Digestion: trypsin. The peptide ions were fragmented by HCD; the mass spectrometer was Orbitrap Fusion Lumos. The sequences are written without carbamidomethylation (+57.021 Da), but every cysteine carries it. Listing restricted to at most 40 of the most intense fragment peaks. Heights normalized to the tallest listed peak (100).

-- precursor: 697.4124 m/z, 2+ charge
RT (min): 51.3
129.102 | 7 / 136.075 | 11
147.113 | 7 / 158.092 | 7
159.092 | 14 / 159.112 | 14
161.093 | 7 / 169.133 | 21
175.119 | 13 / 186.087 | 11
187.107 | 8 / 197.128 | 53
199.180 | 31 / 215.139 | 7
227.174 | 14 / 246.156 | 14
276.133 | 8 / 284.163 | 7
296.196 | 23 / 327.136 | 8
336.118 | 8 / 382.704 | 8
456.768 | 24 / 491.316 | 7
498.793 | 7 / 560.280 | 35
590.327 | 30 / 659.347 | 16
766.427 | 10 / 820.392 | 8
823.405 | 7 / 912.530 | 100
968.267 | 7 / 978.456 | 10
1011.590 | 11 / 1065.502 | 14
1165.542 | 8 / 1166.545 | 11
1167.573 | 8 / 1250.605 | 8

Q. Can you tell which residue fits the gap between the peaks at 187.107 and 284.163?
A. Difference 97.056, in line with proline (P) (residue mass 97.053).

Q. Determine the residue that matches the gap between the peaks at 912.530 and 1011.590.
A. Gap 99.060: valine (V), residue mass 99.068.

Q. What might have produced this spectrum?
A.
1. SVPVVPPKPQFAK (0.98)

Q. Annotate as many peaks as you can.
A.
147.113 y1 +K
590.327 y5
912.530 y8 +PPK
456.768 y8++
1011.590 y9 +V
187.107 b2 +SV
284.163 b3 +P
129.102 y1-H2O
159.112 a2
296.196 internal VPV

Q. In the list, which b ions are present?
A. b2 and b3.

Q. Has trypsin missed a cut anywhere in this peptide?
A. None present.

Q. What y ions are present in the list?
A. y1, y5, y8 and y9.

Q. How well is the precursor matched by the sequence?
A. The computed m/z is 697.4137; the error is therefore -1.9 ppm.